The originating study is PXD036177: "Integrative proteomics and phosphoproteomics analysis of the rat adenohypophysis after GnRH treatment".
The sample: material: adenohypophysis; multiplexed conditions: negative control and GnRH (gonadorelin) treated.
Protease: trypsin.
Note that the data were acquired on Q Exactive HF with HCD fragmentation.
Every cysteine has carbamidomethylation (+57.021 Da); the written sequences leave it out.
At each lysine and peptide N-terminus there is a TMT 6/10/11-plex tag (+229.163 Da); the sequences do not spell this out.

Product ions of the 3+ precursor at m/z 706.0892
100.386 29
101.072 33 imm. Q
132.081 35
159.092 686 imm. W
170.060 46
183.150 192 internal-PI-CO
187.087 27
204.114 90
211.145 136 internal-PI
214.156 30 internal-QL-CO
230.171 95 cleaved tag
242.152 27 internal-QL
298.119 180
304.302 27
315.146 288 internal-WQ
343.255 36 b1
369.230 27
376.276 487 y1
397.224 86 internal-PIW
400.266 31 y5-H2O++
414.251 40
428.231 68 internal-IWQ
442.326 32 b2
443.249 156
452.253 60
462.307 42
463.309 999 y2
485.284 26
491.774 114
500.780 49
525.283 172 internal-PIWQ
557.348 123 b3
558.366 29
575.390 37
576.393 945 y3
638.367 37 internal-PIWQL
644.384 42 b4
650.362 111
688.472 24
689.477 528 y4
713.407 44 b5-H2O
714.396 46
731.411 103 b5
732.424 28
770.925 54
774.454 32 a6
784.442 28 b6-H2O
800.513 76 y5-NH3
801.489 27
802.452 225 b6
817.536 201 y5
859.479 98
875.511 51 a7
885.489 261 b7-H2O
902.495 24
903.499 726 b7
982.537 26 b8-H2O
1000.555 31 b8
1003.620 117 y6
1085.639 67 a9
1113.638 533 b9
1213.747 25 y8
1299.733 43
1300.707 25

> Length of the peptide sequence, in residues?
Residues: 15.

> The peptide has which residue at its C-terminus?
Lysine, written K.

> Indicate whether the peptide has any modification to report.
Negative.

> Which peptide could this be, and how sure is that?
LVDSSATPIWQLISK (99%)

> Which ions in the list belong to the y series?
y1, y2, y3, y4, y5, y6 and y8.

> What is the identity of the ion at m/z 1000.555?
m/z 1000.555: b8, the first 8 residues (LVDSSATP), charge 1+.